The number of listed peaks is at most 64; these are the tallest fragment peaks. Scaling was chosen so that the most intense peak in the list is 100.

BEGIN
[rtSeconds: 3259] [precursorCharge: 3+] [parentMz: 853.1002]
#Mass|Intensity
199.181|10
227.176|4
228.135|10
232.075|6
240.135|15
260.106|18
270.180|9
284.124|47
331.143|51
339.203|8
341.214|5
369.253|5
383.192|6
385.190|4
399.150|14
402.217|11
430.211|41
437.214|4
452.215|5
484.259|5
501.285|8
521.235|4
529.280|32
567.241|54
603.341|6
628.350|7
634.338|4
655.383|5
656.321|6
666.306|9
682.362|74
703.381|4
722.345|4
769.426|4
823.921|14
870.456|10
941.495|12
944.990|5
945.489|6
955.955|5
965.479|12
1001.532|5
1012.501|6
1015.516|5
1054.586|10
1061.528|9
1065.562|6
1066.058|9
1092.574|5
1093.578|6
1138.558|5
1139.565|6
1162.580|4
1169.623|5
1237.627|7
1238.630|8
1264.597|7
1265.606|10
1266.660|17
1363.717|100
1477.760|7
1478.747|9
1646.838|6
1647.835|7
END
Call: VC[+57.0215]AVVVPADPADPPDLATLC[+57.0215]AHLR
ID confidence: confident, 99%
Competing matches: none found
Elemental formula: C111H181N31O34S2 | Theoretical neutral mass: 2556.2829 Da | Precursor error: -1.6 ppm | Explained intensity: 73% | Cleavages seen: 15 of 23 | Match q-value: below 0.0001 | Protein: Long-chain-fatty-acid-CoA ligase (FRAAL5272, Q0RF46) | Protein's organism: Frankia alni | Measured neutral mass: 2556.279 Da | Residues the ladder does not order: V1-C2, P7-D9, P10-A11, C20-R24
Peak identities: 656.321 -> y5, 769.426 -> y6, 870.456 -> y7, 941.495 -> y8, 1054.586 -> y9, 1169.623 -> y10, 1266.660 -> y11, 1363.717 -> y12, 682.362 -> y12(2+), 1478.747 -> y13, 1646.838 -> y15, 823.921 -> y15(2+), 965.479 -> y18(2+), 260.106 -> b2, 331.143 -> b3, 430.211 -> b4, 529.280 -> b5, 628.350 -> b6, 402.217 -> a4, 501.285 -> a5, 232.075 -> internal-C[+57.0215]A, 270.180 -> internal-AVV, 284.124 -> internal-PAD, 369.253 -> internal-AVVV, 383.192 -> internal-VPAD, 399.150 -> internal-DPAD, 452.215 -> internal-PADPA, 567.241 -> internal-PADPAD, 1647.835 -> y15+i

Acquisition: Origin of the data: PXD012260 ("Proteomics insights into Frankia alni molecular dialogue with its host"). Derived from Frankia alni ACN14a. Experimental condition: strain: ACN14a. enzyme=trypsin. The measurements were made on Q Exactive.